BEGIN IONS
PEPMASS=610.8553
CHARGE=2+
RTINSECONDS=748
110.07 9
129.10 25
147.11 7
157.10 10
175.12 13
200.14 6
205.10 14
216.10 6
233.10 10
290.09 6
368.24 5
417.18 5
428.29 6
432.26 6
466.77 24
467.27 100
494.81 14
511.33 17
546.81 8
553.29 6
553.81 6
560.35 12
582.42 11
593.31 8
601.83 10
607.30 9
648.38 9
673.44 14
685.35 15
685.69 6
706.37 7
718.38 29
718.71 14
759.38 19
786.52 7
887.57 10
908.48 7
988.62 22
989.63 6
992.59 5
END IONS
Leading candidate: TMTTLLKERK (confidence 99%)
PTMs: none
Calculated monoisotopic mass: 1219.6958 Da
Source protein: Sulfatase (Amuc_1755, B2UML7)
Observed mass: 1219.696 Da
Order not fixed by the main ion series: T1-M2, E8-R9
Ion assignments: y1-18 (129.10), y1 (147.11), a2 (205.10), b2 (233.10), b4-18 (417.18), y3 (432.26), y8^2 (494.81), y4 (560.35), y5 (673.44), y6 (786.52), y7 (887.57), y8 (988.62)

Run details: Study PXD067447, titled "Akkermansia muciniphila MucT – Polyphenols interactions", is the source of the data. Species sampled: Akkermansia muciniphila ATCC BAA-835. Sample conditions: strain: MucT (ATCC BAA-835); material: cells; medium: basal medium; treatment: vehicle control; time: 21 h. The proteins underwent trypsin digestion. Data were collected with HCD fragmentation on Orbitrap Exploris 480.